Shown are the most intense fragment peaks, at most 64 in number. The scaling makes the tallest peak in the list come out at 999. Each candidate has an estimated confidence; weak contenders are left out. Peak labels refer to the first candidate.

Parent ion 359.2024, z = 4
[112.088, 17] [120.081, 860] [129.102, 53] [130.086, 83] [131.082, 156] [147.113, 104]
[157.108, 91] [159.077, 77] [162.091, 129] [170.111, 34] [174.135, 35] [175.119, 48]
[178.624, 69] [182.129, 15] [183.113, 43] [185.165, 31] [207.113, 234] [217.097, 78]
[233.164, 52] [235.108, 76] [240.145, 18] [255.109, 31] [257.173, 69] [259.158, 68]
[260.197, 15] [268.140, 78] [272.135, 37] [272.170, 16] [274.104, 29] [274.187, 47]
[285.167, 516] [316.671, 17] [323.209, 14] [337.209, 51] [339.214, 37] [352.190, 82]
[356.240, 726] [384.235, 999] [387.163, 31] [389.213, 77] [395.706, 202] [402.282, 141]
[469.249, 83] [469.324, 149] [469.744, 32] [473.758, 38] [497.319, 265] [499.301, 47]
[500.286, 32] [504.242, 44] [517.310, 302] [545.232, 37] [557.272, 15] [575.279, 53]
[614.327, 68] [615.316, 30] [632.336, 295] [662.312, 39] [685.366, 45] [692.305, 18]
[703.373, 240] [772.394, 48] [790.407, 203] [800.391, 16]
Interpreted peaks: y1 +K at 147.113, y3 +RV at 402.282, y4 +D at 517.310, y4^2+ at 259.158, y5 +D at 632.336, y5^2+ at 316.671, y6 +A at 703.373, y6^2+ at 352.190, y7 +S at 790.407, y7^2+ at 395.706, b2 +RQ at 285.167, b3 +V at 384.235, b4 +L at 497.319, y1-18 at 129.102, y1-17 at 130.086, y4-18 at 499.301, y4-17 at 500.286, y5-18 at 614.327, y5-17 at 615.316, y6-18 at 685.366, y7-18 at 772.394, b2-17 at 268.140, a2 at 257.173, a3 at 356.240, a4 at 469.324, SA-28 internal at 131.082, SA internal at 159.077, FS-28 internal at 207.113, FS-18 internal at 217.097, FS internal at 235.108, DR internal at 272.135, SAD internal at 274.104, DDR internal at 387.163, Imm-R-17 at 112.088, Imm-F at 120.081
Potential peptides:
#1 RQVLFSADDRVK	99%
Mods: none
Elemental formula: C62H104N20O19
Monoisotopic mass: 1432.7787 Da
Precursor mass error: +1.3 ppm
Explained intensity: 84%
From protein: Fructose-bisphosphate aldolase C (ALDOC, P09972)
Species: Homo sapiens
Precursor neutral mass: 1432.780 Da
Stretches of unproven order: R1-Q2, R10-V11

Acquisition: Taxon: Homo sapiens. Fragmentation type: HCD.